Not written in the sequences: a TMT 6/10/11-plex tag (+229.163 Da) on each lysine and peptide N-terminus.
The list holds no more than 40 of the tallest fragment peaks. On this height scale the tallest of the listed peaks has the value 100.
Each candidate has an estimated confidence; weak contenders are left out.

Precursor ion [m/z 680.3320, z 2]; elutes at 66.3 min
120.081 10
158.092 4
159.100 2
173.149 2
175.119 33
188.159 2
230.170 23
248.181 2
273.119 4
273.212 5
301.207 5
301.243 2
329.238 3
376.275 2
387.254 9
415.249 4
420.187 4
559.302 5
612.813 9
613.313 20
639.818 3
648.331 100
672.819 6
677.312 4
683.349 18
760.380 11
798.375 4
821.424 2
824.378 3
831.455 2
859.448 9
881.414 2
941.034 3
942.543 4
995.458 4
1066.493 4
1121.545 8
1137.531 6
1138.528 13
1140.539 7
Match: ANM[Oxidation]DFVFDR [near certain]
Modifications: oxidation on M3
Formula: C57[13C]4H91N14[15N]O18S
Monoisotopic mass: 1358.6492 Da
Error: +0.2 ppm
Cleavages seen: 6 of 8
Taxon: Homo sapiens
Measured neutral mass: 1358.649 Da
Termini: one end was not made by the enzyme
Residues whose order the peaks leave open: V6-D8
Ion assignments:
120.081 10 F immonium
158.092 4 y1-NH3
159.100 2 n/a
173.149 2 n/a
175.119 33 y1
188.159 2 n/a
230.170 23 cleaved tag
248.181 2 n/a
273.119 4 y2-NH3
273.212 5 a1
301.207 5 b1
301.243 2 n/a
329.238 3 n/a
376.275 2 n/a
387.254 9 a2
415.249 4 b2
420.187 4 y3-NH3
559.302 5 n/a
612.813 9 n/a
613.313 20 b4-CH4SO
639.818 3 n/a
648.331 100 precursor-CH4SO++
672.819 6 n/a
677.312 4 b4
683.349 18 y5
760.380 11 b5-CH4SO
798.375 4 y6
821.424 2 n/a
824.378 3 b5
831.455 2 n/a
859.448 9 b6-CH4SO
881.414 2 y7-CH4SO
941.034 3 n/a
942.543 4 n/a
995.458 4 y8-CH4SO
1066.493 4 n/a
1121.545 8 b8-CH4SO
1137.531 6 n/a
1138.528 13 n/a
1140.539 7 n/a

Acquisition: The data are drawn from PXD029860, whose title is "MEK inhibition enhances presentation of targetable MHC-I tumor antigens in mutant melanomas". organism=Homo sapiens. Sample details: strain: SK-MEL-28; material: melanoma cells. The protease used was trypsin. Spectra were acquired by HCD fragmentation; the instrument was Orbitrap Exploris 480.